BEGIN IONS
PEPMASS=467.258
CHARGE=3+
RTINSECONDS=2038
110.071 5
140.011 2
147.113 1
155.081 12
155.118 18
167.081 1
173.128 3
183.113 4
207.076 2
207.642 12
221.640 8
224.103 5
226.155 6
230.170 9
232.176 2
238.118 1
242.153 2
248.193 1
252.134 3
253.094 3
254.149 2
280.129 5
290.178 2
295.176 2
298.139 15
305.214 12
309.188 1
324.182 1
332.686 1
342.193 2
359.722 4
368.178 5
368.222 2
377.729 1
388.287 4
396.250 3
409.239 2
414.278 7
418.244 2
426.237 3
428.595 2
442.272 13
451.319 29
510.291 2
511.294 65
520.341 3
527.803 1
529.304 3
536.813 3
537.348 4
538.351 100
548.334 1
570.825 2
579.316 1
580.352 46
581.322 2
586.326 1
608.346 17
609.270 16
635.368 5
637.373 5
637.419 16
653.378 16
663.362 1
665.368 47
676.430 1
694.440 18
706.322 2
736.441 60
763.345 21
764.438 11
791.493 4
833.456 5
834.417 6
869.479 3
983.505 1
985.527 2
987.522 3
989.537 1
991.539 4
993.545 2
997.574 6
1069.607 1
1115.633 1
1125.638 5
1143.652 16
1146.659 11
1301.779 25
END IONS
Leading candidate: [TMTpro]-HS[Phospho]PGVSK[TMTpro] [confident, 99%]
Modifications: a TMTpro tag on the N-terminus, phosphorylation on S2 and a TMTpro tag on K7
Monoisotopic mass: 1398.7518 Da
Intensity explained: 53%
Bond coverage: 6 of 6
Precursor neutral mass: 1398.752 Da
Fragment annotation: 451.32 -> y(1) | 538.35 -> y(2) | 637.42 -> y(3) | 694.44 -> y(4) | 791.49 -> y(5) | 396.25 -> y(5)(2+) | 442.27 -> b(1) | 221.64 -> b(1)(2+) | 609.27 -> b(2) | 706.32 -> b(3) | 763.35 -> b(4) | 520.34 -> y(2)-H2O | 676.43 -> y(4)-H2O | 511.29 -> b(2)-H3PO4 | 608.35 -> b(3)-H3PO4 | 665.37 -> b(4)-H3PO4 | 764.44 -> b(5)-H3PO4 | 426.24 -> b(6)-H3PO4(2+) | 414.28 -> a(1) | 155.08 -> int PG | 254.15 -> int PGV | 110.07 -> imm H | 305.21 -> tag ion

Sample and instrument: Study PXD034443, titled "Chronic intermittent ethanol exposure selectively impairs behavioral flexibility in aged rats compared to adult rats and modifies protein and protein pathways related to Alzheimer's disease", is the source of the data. The sample originates from Rattus norvegicus. Recorded for this sample: material: hippocampus; time: young adult (8 weeks old at start); extract: phosphopeptide enrichment; tmt mix: ethanol gavage and water gavage rats; fraction: 3. Digestion enzyme: trypsin. Source instrument: Q Exactive HF.